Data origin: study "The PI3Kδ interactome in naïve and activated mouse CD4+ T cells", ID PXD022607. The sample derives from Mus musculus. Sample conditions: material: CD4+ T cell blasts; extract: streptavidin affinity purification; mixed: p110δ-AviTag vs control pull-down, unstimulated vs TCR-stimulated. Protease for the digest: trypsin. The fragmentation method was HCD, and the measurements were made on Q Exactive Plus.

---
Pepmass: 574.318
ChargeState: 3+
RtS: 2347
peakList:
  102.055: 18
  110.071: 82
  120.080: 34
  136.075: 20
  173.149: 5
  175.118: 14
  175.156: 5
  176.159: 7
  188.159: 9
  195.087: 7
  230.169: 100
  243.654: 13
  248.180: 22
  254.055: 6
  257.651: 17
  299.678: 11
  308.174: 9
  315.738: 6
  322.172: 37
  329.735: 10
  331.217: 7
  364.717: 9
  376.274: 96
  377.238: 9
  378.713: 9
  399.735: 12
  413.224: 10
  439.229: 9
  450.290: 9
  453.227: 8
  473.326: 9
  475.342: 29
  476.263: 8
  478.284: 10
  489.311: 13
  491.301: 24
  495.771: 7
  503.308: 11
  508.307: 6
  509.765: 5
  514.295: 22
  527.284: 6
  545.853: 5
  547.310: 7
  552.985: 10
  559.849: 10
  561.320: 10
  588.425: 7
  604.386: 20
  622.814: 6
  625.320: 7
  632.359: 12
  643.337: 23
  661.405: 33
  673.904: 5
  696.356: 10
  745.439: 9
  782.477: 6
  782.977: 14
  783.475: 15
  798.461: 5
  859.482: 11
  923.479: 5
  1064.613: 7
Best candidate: (tmt)-TFM(ox)ALNHGLDK(tmt)
Certainty: 99%
Mods: a TMT 6/10/11-plex tag on the N-terminus, oxidation on M3 and a TMT 6/10/11-plex tag on K11
Elemental formula: C71[13C]8H127N17[15N]2O21S
Explained intensity: 51%
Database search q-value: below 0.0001
Precursor neutral mass: 1719.932 Da
Stretches of unproven order: L5-N6
Fragment assignments:
  376.274 y1
  491.301 y2
  604.386 y3
  661.405 y4
  798.461 y5
  399.735 y5(2+)
  331.217 b1
  478.284 b2
  625.320 b3
  696.356 b4
  923.479 b6
  561.320 b3-64
  632.359 b4-64
  745.439 b5-64
  859.482 b6-64
  450.290 a2
  552.985 precursor-64(3+)
  110.071 H immonium
  120.080 F immonium
  230.169 intact tag